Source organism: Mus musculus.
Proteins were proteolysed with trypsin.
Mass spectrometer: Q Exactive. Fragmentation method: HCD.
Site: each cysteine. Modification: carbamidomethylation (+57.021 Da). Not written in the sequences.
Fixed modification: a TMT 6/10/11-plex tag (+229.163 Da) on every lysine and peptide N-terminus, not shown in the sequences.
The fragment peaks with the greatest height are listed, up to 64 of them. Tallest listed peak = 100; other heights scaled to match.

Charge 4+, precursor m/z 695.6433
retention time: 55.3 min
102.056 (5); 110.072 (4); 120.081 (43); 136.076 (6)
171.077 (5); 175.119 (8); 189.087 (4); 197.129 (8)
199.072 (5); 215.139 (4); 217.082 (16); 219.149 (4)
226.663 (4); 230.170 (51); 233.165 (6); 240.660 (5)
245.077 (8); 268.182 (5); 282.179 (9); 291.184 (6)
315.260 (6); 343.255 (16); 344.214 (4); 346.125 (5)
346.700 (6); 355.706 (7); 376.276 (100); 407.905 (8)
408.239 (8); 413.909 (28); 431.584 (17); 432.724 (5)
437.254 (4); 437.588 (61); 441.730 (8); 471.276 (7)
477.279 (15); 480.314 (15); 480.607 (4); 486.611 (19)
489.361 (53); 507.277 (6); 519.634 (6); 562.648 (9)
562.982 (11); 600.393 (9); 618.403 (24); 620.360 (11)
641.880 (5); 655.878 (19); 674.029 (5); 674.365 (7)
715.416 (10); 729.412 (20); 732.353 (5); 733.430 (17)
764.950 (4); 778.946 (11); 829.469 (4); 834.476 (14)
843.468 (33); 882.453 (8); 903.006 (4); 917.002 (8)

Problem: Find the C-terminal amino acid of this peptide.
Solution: Lysine, i.e. K.

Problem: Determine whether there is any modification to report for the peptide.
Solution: No, there is none to report.

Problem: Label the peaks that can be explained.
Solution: 376.276 = y1+, 489.361 = y2+, 618.403 = y3+, 733.430 = y4+, 834.476 = y5+, 343.255 = b1+, 480.314 = b2+, 240.660 = b2++, 291.184 = b3++, 355.706 = b4++, 882.453 = b6+, 441.730 = b6++, 620.360 = b7++, 413.909 = b7+++, 655.878 = b8++, 437.588 = b8+++, 729.412 = b9++, 486.611 = b9+++, 778.946 = b10++, 519.634 = b10+++, 843.468 = b11++, 562.648 = b11+++, 917.002 = b12++, 600.393 = y3-H2O+, 715.416 = y4-H2O+, 282.179 = b3-H2O++, 346.700 = b4-H2O++, 432.724 = b6-H2O++, 315.260 = a1+, 189.087 = TD-CO internal, 197.129 = LT-H2O internal, 199.072 = TD-H2O internal, 215.139 = LT internal, 217.082 = TD internal, 245.077 = DE internal, 346.125 = TDE internal, 102.056 = Imm-E, 110.072 = Imm-H, 120.081 = Imm-F, 230.170 = intact tag, 562.982 = b11+++ iso1

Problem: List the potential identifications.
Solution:
  LHTEGDKAFVEFLTDEIK - very strong

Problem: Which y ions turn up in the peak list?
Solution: y1, y2, y3, y4 and y5.

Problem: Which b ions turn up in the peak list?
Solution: b1, b2, b3, b4, b6, b7, b8, b9, b10, b11 and b12.